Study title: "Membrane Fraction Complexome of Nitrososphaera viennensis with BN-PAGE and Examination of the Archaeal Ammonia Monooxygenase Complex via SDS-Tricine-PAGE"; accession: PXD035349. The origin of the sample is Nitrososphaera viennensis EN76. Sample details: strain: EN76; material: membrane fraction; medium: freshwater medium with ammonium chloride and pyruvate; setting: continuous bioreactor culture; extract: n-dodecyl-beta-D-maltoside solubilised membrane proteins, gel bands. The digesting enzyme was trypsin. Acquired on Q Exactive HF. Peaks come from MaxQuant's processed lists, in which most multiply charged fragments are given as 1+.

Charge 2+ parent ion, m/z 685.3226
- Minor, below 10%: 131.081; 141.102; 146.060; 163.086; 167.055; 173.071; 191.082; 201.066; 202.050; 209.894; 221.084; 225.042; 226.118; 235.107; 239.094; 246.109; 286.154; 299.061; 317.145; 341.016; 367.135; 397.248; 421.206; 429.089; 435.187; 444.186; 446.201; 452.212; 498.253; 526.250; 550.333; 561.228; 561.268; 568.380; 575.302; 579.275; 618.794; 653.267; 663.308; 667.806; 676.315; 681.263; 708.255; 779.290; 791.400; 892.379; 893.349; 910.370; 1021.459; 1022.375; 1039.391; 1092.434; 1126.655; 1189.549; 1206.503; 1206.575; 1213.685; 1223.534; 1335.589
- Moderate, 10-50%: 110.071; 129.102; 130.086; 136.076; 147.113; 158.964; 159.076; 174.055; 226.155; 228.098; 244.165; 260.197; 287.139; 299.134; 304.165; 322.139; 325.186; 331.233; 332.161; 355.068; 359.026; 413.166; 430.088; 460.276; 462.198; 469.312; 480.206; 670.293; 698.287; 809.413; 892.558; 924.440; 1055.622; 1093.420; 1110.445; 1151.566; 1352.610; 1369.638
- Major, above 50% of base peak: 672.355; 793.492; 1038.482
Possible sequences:
* W(+31.99)INDHPDEALK (90%)
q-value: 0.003 | Species: Nitrososphaera viennensis | Observed mass: 1368.631 Da | Residues whose order the peaks leave open: none
Assigned peaks:
| m/z | ion |
|---|---|
| 147.113 | y1 |
| 260.197 | y2 |
| 331.233 | y3 |
| 460.276 | y4 |
| 575.302 | y5 |
| 672.355 | y6 |
| 809.413 | y7 |
| 924.440 | y8 |
| 1038.482 | y9 |
| 1151.566 | y10 |
| 332.161 | b2 |
| 446.201 | b3 |
| 561.228 | b4 |
| 698.287 | b5 |
| 910.370 | b7 |
| 1110.445 | b9 |
| 1223.534 | b10 |
| 129.102 | y1-18 |
| 130.086 | y1-17 |
| 791.400 | y7-18 |
| 1021.459 | y9-17 |
| 681.263 | b5-17 |
| 893.349 | b7-17 |
| 1022.375 | b8-17 |
| 1092.434 | b9-18 |
| 1093.420 | b9-17 |
| 1206.503 | b10-17 |
| 191.082 | a1 |
| 304.165 | a2 |
| 670.293 | a5 |
| 676.315 | prec-18^2+ |
| 1369.638 | prec |
| 367.135 | int(NDH) |
| 413.166 | int(PDEA) |
| 526.250 | int(PDEAL) |
| 110.071 | imm H |